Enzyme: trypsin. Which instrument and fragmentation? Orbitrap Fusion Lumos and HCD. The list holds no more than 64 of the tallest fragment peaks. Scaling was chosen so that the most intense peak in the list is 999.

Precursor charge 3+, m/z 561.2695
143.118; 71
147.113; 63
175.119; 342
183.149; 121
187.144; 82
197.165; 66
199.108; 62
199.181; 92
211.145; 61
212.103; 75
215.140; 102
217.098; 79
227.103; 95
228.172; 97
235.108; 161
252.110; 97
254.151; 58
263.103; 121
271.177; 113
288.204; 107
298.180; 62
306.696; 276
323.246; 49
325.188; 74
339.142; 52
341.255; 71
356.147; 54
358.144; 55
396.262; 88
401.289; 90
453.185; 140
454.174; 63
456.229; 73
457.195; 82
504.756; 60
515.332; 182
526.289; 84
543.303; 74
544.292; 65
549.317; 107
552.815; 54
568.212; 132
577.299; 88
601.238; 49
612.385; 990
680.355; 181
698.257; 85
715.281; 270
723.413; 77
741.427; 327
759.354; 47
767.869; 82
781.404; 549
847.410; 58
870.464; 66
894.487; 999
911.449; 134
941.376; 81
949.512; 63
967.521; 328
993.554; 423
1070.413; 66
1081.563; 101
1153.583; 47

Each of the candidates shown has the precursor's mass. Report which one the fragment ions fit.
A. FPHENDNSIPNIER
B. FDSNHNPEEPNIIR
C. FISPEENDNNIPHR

Choice B, FDSNHNPEEPNIIR.

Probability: 99%
Ions assigned:
y1 +R	175.12
y2 +I	288.20
y3 +I	401.29
y4 +N	515.33
y5 +P	612.39
y5²⁺	306.70
y6 +E	741.43
y7 +E	870.46
y8 +P	967.52
y9 +N	1081.56
y13²⁺	767.87
b2 +FD	263.10
b5 +SNH	601.24
b6 +N	715.28
b6²⁺	358.14
b8 +PE	941.38
b9 +E	1070.41
y2-NH3	271.18
y5-NH3²⁺	298.18
y6-H2O	723.41
y8-H2O	949.51
y13-NH3²⁺	759.35
b6-NH3	698.26
a2	235.11
internal-PE-CO	199.11
internal-NP	212.10
internal-PE	227.10
internal-NH	252.11
internal-PNI	325.19
internal-SNH	339.14
internal-PEE	356.15
internal-SNHN	453.19